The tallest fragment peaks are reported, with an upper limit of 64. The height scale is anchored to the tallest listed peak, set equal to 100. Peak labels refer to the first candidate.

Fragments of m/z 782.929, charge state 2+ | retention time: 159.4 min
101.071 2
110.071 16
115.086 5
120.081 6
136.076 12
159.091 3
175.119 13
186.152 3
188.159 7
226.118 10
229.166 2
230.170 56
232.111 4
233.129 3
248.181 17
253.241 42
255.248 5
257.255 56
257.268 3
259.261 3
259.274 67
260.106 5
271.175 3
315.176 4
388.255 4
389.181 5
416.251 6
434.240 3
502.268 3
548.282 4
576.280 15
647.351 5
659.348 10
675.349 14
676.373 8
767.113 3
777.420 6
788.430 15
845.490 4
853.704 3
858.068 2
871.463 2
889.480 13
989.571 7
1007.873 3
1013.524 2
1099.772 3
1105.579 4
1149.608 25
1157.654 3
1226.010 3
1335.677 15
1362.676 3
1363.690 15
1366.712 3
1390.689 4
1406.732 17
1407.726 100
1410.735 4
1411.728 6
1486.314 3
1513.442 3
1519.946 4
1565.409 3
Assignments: 175.12 is y1, 676.37 is y5, 777.42 is y6, 989.57 is y8, 1149.61 is y9, 416.25 is b1, 576.28 is b2, 675.35 is b3, 788.43 is b4, 889.48 is b5, 271.18 is y2-NH3, 434.24 is y3-NH3, 659.35 is y5-NH3, 871.46 is b5-H2O, 388.26 is a1, 548.28 is a2, 647.35 is a3, 389.18 is PQY internal, 502.27 is PQYL internal, 101.07 is imm(Q), 136.08 is imm(Y), 159.09 is imm(W), 230.17 is tag ion
Peptide call: [TMT6plex]-WC[Carbamidomethyl]VLTPQYLR
Estimated confidence: confident
Modifications: a TMT 6/10/11-plex tag on the N-terminus and carbamidomethylation on C2 | Chemical formula: C70[13C]4H114N17[15N]O17S | Share of listed intensity explained: 34% | Backbone bonds with an ion: 6 of 9 | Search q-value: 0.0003 | Protein: Switch-associated protein 70 (MGAL_10B036835, A0A8B6D610) | Residues: 218-227 | Neutral mass: 1563.843 Da | Residues whose order the peaks leave open: P6-L9

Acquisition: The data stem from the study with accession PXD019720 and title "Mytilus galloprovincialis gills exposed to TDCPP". The sample was prepared from Mytilus galloprovincialis. Recorded for this sample: run type: fraction series; material: gills; mixed conditions: control, solvent control (acetone) and TDCPP 10 µg/L at 7 and 28 days; extract: high pH reversed-phase peptide fraction; fraction: fraction 8. Digestion of the proteins employed trypsin. The measurements were made on LTQ Orbitrap Elite.